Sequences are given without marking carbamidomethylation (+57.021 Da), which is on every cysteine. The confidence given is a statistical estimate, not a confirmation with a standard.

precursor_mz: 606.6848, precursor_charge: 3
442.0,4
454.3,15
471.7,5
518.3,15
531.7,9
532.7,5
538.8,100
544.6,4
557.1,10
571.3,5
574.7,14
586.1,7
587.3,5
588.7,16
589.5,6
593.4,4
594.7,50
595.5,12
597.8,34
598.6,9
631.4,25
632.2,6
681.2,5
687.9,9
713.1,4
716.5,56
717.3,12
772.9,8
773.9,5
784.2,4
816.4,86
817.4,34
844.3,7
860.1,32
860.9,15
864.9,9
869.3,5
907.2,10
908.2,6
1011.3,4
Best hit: VSSLGIILKPLNSEYGK (confident)
Calculated monoisotopic mass: 1817.0299 Da; Explained intensity: 43%; Bond coverage: 9 of 16; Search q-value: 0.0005; Neutral mass: 1817.033 Da
Fragment annotation: 454.3 y8++, 518.3 y9++, 557.1 b6, 574.7 y10++, 631.4 y11++, 687.9 y12++, 716.5 y13++, 772.9 y14++, 816.4 y15++, 860.1 y16++, 907.2 y8, 908.2 y8 isotope

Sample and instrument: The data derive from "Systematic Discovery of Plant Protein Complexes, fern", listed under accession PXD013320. Species sampled: Ceratopteris richardii. Proteolysis: trypsin. Source instrument: Orbitrap Fusion. Expect fragment mass errors of up to 0.5 m/z.